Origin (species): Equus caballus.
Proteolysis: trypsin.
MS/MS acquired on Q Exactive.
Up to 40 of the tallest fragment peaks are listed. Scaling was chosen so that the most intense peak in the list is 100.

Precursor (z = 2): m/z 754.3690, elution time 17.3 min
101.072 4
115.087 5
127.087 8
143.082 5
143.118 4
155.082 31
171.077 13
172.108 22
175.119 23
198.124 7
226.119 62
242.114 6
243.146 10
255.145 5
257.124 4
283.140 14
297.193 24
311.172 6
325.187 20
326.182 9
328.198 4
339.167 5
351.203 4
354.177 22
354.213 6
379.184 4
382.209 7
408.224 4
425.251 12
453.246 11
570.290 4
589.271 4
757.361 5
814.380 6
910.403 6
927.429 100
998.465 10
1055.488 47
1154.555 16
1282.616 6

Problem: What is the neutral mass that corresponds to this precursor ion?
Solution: M = (m/z − 1.00728) × 2 = 1506.723 Da.

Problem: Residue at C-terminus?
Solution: Arginine, written R.

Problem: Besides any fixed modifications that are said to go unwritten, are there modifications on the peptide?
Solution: Yes, the peptide carries oxidation on P9.

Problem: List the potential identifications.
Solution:
1. GAPGAVGAP(+15.99)GPAGANGDR | 90%

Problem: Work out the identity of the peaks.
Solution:
101.072 a2
127.087 internal-PG-CO
143.082 internal-P(+15.99)G-CO
155.082 internal-PG
171.077 internal-P(+15.99)G
175.119 y1
198.124 a3
226.119 b3
242.114 internal-GAP(+15.99)
255.145 a4
283.140 b4
325.187 internal-PGAV
326.182 a5
339.167 internal-AP(+15.99)GP
354.177 b5
382.209 internal-PGAVG
425.251 a6
453.246 b6
589.271 y6
757.361 y8
814.380 y9
910.403 y10-NH3
927.429 y10
998.465 y11
1055.488 y12
1154.555 y13
1282.616 y15